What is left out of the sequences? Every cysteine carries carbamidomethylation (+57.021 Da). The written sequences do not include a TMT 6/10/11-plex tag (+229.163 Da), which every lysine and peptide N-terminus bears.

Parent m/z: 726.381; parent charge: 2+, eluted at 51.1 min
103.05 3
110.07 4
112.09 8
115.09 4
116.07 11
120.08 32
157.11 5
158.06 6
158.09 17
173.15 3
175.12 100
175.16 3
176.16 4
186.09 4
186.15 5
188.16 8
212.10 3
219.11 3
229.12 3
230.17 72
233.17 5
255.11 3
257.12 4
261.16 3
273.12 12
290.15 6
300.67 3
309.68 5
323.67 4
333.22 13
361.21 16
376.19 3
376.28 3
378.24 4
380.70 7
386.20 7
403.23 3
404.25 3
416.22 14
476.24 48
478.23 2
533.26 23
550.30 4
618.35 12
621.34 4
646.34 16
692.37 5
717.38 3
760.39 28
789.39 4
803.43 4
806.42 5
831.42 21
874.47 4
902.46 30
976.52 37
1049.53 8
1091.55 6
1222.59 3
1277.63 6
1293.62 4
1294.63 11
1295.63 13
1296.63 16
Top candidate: MDGINAAFLDR
Confidence: 99%
Calculated monoisotopic mass: 1450.7441 Da
Matched intensity: 79%
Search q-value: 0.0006
Species: Mus musculus
Neutral mass: 1450.747 Da
Stretches of unproven order: none
Ions assigned: 175.12 (y1); 230.17 (cleaved tag); 476.24 (b2); 976.52 (y9); 120.08 (Imm-F); 902.46 (b7); 760.39 (b5); 533.26 (b3); 831.42 (b6); 158.09 (y1-NH3); 361.21 (b1); 646.34 (b4); 333.22 (a1); 273.12 (y2-NH3); 618.35 (a4); 1049.53 (b8); 112.09 (Imm-R-NH3); 386.20 (y3-NH3); 1091.55 (y10); 290.15 (y2); 692.37 (y6); 233.17 (internal FL-CO); 806.42 (y7); 157.11 (y1-H2O); 186.09 (internal NA); 621.34 (y5); 257.12 (internal NAA); 803.43 (a6); 550.30 (y4); 789.39 (y7-NH3); 874.47 (a7); 403.23 (y3); 219.11 (internal AF); 261.16 (internal FL); 376.19 (internal FLD); 717.38 (p-H2O²⁺); 229.12 (internal LD)

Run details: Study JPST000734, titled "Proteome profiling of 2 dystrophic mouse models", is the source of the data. The specimen is from Mus musculus. Proteome profiling of tibialis anterior muscle from wild-type C57BL/6 mice and two dystrophin-deficient Duchenne muscular dystrophy models (mdx and mdx52) at three ages, with three mice per group. Each age was analysed as one TMT10 set containing all three genotypes, then fractionated by peptide isoelectric focusing. Experimental condition: strain: C57BL/6 background; material: tibialis anterior muscle; health: mixed: healthy and Duchenne muscular dystrophy models; multiplexed genotypes: wild type, mdx, mdx52 (3 mice each); fraction: IEF fraction 22. Proteins were subjected to digestion with trypsin. Acquisition details: instrument Q Exactive, fragmentation HCD.